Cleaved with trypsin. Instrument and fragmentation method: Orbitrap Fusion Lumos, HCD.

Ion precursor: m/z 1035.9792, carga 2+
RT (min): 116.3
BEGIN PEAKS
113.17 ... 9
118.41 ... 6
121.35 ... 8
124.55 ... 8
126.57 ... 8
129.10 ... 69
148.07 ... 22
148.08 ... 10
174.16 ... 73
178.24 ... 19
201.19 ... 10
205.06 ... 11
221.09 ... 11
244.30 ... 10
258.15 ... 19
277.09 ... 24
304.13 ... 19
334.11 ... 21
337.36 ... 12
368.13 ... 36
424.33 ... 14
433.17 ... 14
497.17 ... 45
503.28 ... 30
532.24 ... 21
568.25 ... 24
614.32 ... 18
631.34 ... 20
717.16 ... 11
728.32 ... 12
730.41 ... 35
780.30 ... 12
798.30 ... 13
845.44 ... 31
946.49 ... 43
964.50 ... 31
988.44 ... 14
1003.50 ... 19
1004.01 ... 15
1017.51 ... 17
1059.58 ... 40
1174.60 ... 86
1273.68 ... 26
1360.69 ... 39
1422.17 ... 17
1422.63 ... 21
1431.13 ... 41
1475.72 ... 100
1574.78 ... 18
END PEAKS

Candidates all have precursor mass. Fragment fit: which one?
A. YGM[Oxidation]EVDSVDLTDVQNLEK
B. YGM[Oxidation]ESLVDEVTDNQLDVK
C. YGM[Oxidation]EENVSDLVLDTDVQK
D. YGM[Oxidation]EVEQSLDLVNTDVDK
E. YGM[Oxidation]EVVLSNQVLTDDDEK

It is A, YGM[Oxidation]EVDSVDLTDVQNLEK. Series b and y, matched ions: 15 for A, 4 for B, 4 for C, 5 for D and 5 for E.

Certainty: very high, 99%
Peak identities:
* 1475.72 = y13+
* 1174.60 = y10+
* 129.10 = y1-H2O+
* 497.17 = b4+
* 946.49 = y8+
* 1059.58 = y9+
* 1360.69 = y12+
* 368.13 = b3+
* 730.41 = y6+
* 845.44 = y7+
* 503.28 = y4+
* 1273.68 = y11+
* 277.09 = internal M[Oxidation]E
* 1422.63 = b13-H2O+
* 334.11 = internal GM[Oxidation]E
* 532.24 = b5-CH4SO+
* 631.34 = y5+
* 304.13 = b3-CH4SO+
* 258.15 = y2-H2O+
* 614.32 = y5-NH3+
* 1574.78 = y14+
* 433.17 = b4-CH4SO+
* 798.30 = b7+
* 221.09 = b2+
* 205.06 = internal GM[Oxidation]